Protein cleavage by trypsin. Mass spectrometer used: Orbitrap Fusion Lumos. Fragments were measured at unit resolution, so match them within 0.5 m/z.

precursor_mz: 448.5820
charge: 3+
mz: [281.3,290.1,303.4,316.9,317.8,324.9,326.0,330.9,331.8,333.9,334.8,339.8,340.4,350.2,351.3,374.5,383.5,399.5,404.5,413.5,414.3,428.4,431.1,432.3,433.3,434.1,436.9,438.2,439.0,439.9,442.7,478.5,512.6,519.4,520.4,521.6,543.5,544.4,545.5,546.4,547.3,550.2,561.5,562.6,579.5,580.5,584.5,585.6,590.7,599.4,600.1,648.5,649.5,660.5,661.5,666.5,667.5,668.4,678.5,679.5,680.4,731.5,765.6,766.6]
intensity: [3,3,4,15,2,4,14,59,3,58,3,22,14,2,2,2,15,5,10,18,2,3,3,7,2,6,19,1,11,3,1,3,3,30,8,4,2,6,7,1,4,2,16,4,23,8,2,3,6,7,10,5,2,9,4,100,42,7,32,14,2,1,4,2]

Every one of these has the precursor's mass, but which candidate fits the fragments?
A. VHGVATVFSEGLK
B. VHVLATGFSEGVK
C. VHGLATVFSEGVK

C; VHGLATVFSEGVK. Matching the b and y ions to the spectrum gives 4 for A, 12 for B and 17 for C.

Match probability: 99%
Peak labels:
303.4  y3+
330.9  b7-H2O++
333.9  y6++
339.8  b7++
383.5  y7++
404.5  b8-H2O++
413.5  b8++
432.3  y4+
433.3  y4+ isotope
478.5  b5+
519.4  y5+
520.4  y5+ isotope
561.5  b6-H2O+
562.6  b6-H2O+ isotope
579.5  b6+
580.5  b6+ isotope
660.5  b7-H2O+
661.5  b7-H2O+ isotope
666.5  y6+
667.5  y6+ isotope
678.5  b7+
679.5  b7+ isotope
765.6  y7+
766.6  y7+ isotope